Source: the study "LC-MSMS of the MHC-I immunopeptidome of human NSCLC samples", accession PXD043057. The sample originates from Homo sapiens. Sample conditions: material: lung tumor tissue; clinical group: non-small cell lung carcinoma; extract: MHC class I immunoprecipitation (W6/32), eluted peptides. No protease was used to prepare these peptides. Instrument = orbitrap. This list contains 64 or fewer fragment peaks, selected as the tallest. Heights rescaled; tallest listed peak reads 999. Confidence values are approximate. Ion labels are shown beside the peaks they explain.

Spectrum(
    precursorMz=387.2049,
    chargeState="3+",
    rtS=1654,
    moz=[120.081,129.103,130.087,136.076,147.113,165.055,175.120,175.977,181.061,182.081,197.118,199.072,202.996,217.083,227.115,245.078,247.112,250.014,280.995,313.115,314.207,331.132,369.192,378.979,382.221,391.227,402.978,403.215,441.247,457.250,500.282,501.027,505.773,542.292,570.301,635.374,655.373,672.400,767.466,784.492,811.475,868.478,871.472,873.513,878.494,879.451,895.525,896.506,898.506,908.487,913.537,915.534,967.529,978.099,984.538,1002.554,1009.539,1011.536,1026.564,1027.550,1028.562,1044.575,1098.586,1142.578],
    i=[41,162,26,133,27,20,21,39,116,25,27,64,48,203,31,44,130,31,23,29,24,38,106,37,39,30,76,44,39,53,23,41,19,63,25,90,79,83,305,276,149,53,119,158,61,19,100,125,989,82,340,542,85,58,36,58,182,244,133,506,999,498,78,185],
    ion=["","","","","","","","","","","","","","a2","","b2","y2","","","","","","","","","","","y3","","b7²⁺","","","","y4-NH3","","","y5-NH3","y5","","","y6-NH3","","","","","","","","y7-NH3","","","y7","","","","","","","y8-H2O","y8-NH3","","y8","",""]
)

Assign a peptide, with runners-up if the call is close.
1. DESRIRRPM [secure]

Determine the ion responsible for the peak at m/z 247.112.
m/z 247.112 corresponds to y2, i.e. the last 2 residues (PM), charge 1+.

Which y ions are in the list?
y2, y3, y5, y7 and y8.